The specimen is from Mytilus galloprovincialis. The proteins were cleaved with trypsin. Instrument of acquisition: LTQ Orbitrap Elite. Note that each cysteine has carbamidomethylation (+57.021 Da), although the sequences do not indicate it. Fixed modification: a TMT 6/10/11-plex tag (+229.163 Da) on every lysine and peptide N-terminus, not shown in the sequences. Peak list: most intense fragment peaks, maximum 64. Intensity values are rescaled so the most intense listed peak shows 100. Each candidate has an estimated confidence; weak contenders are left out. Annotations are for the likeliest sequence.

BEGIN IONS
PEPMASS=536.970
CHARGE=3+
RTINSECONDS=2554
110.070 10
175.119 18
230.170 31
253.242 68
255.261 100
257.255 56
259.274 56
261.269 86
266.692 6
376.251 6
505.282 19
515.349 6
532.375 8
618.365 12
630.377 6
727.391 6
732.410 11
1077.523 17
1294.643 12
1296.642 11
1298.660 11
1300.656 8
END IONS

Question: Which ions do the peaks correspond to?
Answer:
y1: 175.12
whole tag: 230.17
y2++: 266.69
b3: 505.28
y2-NH3: 515.35
y2: 532.38
b4: 618.37
y3-NH3: 630.38
b5: 732.41
b8: 1077.52

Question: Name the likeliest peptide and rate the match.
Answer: SSTLNTEDKR (0.99)

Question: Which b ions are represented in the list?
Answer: b3, b4, b5 and b8.